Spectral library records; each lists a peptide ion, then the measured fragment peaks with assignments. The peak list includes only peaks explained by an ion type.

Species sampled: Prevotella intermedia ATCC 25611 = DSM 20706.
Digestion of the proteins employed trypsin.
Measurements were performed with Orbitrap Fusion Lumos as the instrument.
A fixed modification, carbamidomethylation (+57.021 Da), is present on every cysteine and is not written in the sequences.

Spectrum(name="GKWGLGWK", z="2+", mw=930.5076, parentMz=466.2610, peaks=[(84.080, 90, "Imm-K-NH3"), (86.096, 68, "Imm-L/I"), (129.102, 1000, "y1-H2O"), (130.086, 74, "y1-NH3"), (147.113, 113, "y1"), (159.092, 139, "Imm-W"), (168.113, 18, "b2-H2O"), (169.097, 72, "b2-NH3"), (186.124, 306, "b2"), (216.113, 15, "WG-CO internal"), (228.135, 13, "GLG internal"), (244.108, 46, "WG internal"), (315.182, 15, "y2-H2O"), (333.192, 79, "y2"), (344.208, 21, "a3"), (354.193, 12, "b3-H2O"), (355.177, 12, "b3-NH3"), (357.193, 20, "WGL internal"), (365.189, 15, "y6-NH3²⁺"), (372.203, 67, "b3"), (390.214, 131, "y3"), (414.214, 63, "WGLG internal"), (429.234, 19, "y7-NH3²⁺"), (437.751, 28, "y7²⁺"), (457.748, 11, "precursor-NH3²⁺"), (503.298, 71, "y4"), (525.281, 10, "b5-NH3"), (542.309, 15, "b5"), (560.319, 284, "y5"), (599.329, 18, "b6"), (729.377, 28, "y6-NH3"), (746.398, 615, "y6"), (785.411, 17, "b7")])
P(correct): 99%

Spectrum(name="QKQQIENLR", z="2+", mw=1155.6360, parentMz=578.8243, peaks=[(84.080, 29, "Imm-K-NH3"), (86.096, 87, "Imm-L/I"), (101.071, 51, "a1"), (175.119, 113, "y1"), (239.150, 313, "b2-H2O"), (240.134, 248, "b2-NH3"), (257.160, 39, "b2"), (288.203, 40, "y2"), (367.209, 31, "b3-H2O"), (368.193, 99, "b3-NH3"), (385.219, 92, "b3"), (402.246, 130, "y3"), (441.742, 77, "y7-H2O²⁺"), (442.238, 37, "y7-NH3²⁺"), (495.268, 18, "b4-H2O"), (496.252, 50, "b4-NH3"), (513.280, 26, "b4"), (514.796, 106, "y8²⁺"), (531.288, 302, "y4"), (569.820, 1000, "precursor-H2O²⁺"), (608.350, 25, "b5-H2O"), (609.334, 33, "b5-NH3"), (644.372, 269, "y5"), (737.394, 23, "b6-H2O"), (738.384, 23, "b6-NH3"), (754.420, 33, "y6-H2O"), (755.405, 65, "b6"), (772.430, 394, "y6"), (852.413, 15, "b7-NH3"), (883.464, 151, "y7-NH3"), (900.488, 688, "y7")])
P(correct): 99%

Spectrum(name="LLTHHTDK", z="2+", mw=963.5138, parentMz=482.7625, peaks=[(86.096, 680, "Imm-L/I"), (110.071, 287, "Imm-H"), (129.102, 228, "y1-H2O"), (147.112, 256, "y1"), (199.180, 1000, "a2"), (227.175, 253, "b2"), (239.114, 162, "TH internal"), (363.188, 176, "y3"), (369.680, 336, "y6²⁺"), (376.174, 205, "THH internal"), (426.222, 199, "y7²⁺"), (500.246, 485, "y4"), (637.305, 242, "y5"), (720.341, 249, "y6-H2O"), (738.353, 698, "y6"), (851.436, 310, "y7")])
P(correct): 99%